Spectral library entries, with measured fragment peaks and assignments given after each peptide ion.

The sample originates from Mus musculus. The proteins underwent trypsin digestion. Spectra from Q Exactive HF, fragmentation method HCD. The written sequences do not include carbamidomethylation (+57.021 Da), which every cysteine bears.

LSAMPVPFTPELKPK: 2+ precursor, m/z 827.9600
129.102,141 (y(1)-H2O);
136.075,40;
147.113,91 (y(1));
169.133,388 (internal PV-CO);
183.112,495 (b(2)-H2O);
197.128,142 (internal PV);
201.122,41 (b(2));
209.128,99;
217.133,107 (internal PF-CO);
226.154,68 (y(2)-H2O);
227.100,77 (internal PE);
229.098,37 (internal MP);
242.185,74 (internal LK);
244.165,233 (y(2));
245.127,120 (internal PF);
254.149,999 (b(3)-H2O);
272.159,620 (b(3));
304.964,35;
315.202,74;
327.202,220;
328.165,123 (internal MPV);
340.183,176 (internal PEL);
346.174,176 (internal PFT);
369.210,40;
372.260,80 (y(3));
375.204,65;
441.240,37;
468.282,319 (internal PELK);
519.801,36 (y(9)-H2O++);
528.805,156 (y(9)++);
569.331,35 (y(10)-H2O++);
572.267,76 (internal PFTPE);
685.351,148 (internal PFTPEL);
711.435,270 (y(6));
812.483,106 (y(7));
813.445,222;
1009.568,120;
1056.603,735 (y(9));
1150.474,79;
1252.725,567 (y(11))
Match confidence: 99%

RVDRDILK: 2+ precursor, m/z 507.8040
120.081,105;
129.102,424 (y(1)-H2O);
130.086,238 (y(1)-NH3);
143.117,308;
147.112,317 (y(1));
171.112,182;
175.119,160;
209.139,241;
212.102,64;
237.134,127;
248.160,73;
260.196,74 (y(2));
313.154,107 (b(5)-NH3++);
321.668,413 (b(5)++);
371.197,103;
373.279,71 (y(3));
378.210,82 (b(6)++);
387.218,107;
425.246,70;
434.754,136 (b(7)++);
435.246,161;
442.276,339;
443.757,999;
452.222,106;
490.776,71;
498.801,200 (precursor-H2O++);
499.293,440 (precursor-NH3++);
511.296,63;
570.333,60;
625.301,250 (b(5)-NH3);
639.353,59;
644.404,75 (y(5));
671.381,94;
738.386,133 (b(6)-NH3);
758.419,100;
823.472,60;
827.451,71;
845.444,342;
916.485,128;
917.476,72
Match confidence: 99%

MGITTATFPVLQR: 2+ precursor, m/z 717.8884
120.081,660 (Imm-F);
129.102,999;
130.086,431;
136.075,199;
143.117,235 (internal GI-CO);
147.113,538;
159.091,135;
169.133,126 (internal PV-CO);
170.093,141;
171.111,203 (internal GI);
175.118,620 (y(1));
185.092,443;
185.165,151;
187.143,182 (internal IT-CO);
189.069,471 (b(2));
197.127,214 (internal PV);
215.139,247 (internal IT);
218.094,165;
228.133,172;
244.163,189;
254.146,141;
256.129,134;
272.163,141;
286.152,148 (y(2)-NH3);
298.175,146;
302.152,195 (b(3));
304.964,422;
358.212,131;
369.216,124;
385.191,164 (b(4)-H2O);
403.199,157 (b(4));
587.316,125;
612.276,139;
612.375,937 (y(5));
759.449,491 (y(6));
860.495,994 (y(7));
861.482,143;
931.532,903 (y(8));
1032.580,855 (y(9));
1133.626,880 (y(10))
Match confidence: 99%